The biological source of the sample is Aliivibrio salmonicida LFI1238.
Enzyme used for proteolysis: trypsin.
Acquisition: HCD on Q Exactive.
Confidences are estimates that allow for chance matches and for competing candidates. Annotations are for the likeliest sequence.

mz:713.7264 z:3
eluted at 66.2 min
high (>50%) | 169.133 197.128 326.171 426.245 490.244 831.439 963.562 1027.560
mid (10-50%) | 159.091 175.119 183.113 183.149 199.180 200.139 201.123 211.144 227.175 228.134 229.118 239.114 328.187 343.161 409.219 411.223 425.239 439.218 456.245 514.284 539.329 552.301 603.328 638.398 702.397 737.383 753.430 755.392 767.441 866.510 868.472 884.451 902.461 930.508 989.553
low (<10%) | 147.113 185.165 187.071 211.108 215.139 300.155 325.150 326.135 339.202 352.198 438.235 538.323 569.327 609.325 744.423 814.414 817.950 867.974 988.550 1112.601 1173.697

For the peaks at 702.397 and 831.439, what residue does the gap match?
Between the peaks lies a gap of 129.042, matching glutamate (E), for which the residue mass is 129.043.

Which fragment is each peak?
175.119  y1
200.139  a2
211.108  b2-17
228.134  b2
300.155  internal-LGE
325.150  b3-18
326.135  b3-17
326.171  internal-PVE
328.187  internal-VDI
343.161  b3
425.239  internal-PVEV
426.245  y4-64
438.235  b4-18
439.218  b4-17
456.245  b4
490.244  y4
514.284  y9^2+
538.323  internal-PVEVI
539.329  y5-64
552.301  b5-17
569.327  b5
603.328  y5
609.325  b6-17
638.398  y6-64
702.397  y6
737.383  b7-18
755.392  b7
767.441  y7-64
814.414  y7-17
831.439  y7
866.510  y8-64
884.451  b8-18
902.461  b8
930.508  y8
963.562  y9-64
1027.560  y9
1112.601  b10
1173.697  y11-64

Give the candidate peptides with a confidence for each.
#1 QVDILGEFPLPVEVIPM[+15.9949]AR 0.90

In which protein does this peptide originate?
Ribose-5-phosphate isomerase A (rpiA, B6EKP6), residues 122 to 140.